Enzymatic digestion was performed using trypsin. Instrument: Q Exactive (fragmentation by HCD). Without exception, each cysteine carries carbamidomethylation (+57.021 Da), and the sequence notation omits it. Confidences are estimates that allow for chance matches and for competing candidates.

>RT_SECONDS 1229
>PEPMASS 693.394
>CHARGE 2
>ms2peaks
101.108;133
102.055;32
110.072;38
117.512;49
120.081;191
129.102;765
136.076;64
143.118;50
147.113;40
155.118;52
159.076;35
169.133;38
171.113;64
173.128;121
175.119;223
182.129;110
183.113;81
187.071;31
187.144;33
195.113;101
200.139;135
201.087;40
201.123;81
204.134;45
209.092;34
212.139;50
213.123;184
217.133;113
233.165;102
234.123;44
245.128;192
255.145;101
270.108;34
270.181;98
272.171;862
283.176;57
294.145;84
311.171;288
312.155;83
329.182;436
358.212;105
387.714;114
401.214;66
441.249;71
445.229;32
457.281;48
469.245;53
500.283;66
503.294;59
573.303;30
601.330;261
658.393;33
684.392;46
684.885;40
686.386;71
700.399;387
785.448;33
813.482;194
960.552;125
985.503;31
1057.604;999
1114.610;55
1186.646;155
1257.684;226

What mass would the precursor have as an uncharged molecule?
1384.773 Da = 2 × (m/z − 1.00728).

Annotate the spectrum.
175.119 y1 +R | 272.171 y2 +P | 401.214 y3 +E | 500.283 y4 +V | 601.330 y5 +T | 700.399 y6 +V | 813.482 y7 +I | 960.552 y8 +F | 1057.604 y9 +P | 1186.646 y10 +E | 1257.684 y11 +A | 200.139 b2 +KA | 329.182 b3 +E | 573.303 b5 +PF | 686.386 b6 +I | 785.448 b7 +V | 1114.610 b10 +TVE | 255.145 y2-NH3 | 182.129 b2-H2O | 183.113 b2-NH3 | 311.171 b3-H2O | 312.155 b3-NH3 | 101.108 a1 | 658.393 a6 | 684.392 parent-H2O++ | 684.885 parent-NH3++ | 173.128 internal VT-CO | 201.087 internal AE | 201.123 internal VT | 217.133 internal PF-CO | 245.128 internal PF | 358.212 internal PFI | 457.281 internal PFIV | 102.055 imm(E) | 120.081 imm(F)

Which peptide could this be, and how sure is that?
1. KAEPFIVTVEPR: confident, 99%

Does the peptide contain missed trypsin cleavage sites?
n = 1; after K1.

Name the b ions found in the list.
b2, b3, b5, b6, b7 and b10.

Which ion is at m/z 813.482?
m/z 813.482 is due to y7, that is, the last 7 residues (IVTVEPR), charge 1+.

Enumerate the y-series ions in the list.
y1, y2, y3, y4, y5, y6, y7, y8, y9, y10 and y11.